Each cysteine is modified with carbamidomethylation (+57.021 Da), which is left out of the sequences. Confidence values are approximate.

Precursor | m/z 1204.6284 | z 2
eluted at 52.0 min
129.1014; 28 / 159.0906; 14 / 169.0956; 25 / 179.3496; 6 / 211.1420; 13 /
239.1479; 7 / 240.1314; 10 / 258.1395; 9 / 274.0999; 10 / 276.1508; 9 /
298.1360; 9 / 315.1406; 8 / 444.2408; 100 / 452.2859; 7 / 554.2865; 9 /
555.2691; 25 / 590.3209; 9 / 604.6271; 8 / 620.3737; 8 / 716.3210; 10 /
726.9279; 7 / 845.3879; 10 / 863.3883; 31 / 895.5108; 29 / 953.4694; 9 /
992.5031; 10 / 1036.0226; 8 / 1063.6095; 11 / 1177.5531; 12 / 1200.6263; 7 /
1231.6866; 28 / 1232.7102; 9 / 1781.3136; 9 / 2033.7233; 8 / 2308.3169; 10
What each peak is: y2 +EK (276.1508); y4 +PA (444.2408); y8 (895.5108); y10 +PA (1063.6095); y12 +PA (1231.6866); b3 +TGD (274.0999); b6 +WQK (716.3210); b7 +F (863.3883); b10 +KGE (1177.5531); y1-18 (129.1014); y2-18 (258.1395); y5-18 (554.2865); y5-17 (555.2691); b7-18 (845.3879); int PA (169.0956); int PL (211.1420); int APA (240.1314); int EPA (298.1360); int WQ (315.1406); W immonium (159.0906)
Best match: TGDWQKFKGEPAPAPLLQPAEK (confidence 0.90)
Modifications: none
Molecular formula: C111H170N28O32
Theoretical neutral mass: 2407.2536 Da
Bonds covered: 8 of 21
Order not shown by the fragments: T1-D3, W4-K6, K8-E10, P11-A12, P13-A14, P15-Q18, P19-A20, E21-K22

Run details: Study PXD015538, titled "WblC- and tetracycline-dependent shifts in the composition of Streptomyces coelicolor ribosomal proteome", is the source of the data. This sample is of Streptomyces coelicolor A3(2) origin. The sample: strain: A3(2); material: 70S ribosome fraction; genotype: wild type; treatment: untreated. The proteins were cleaved with trypsin. Note that the data were acquired on Q Exactive with HCD fragmentation.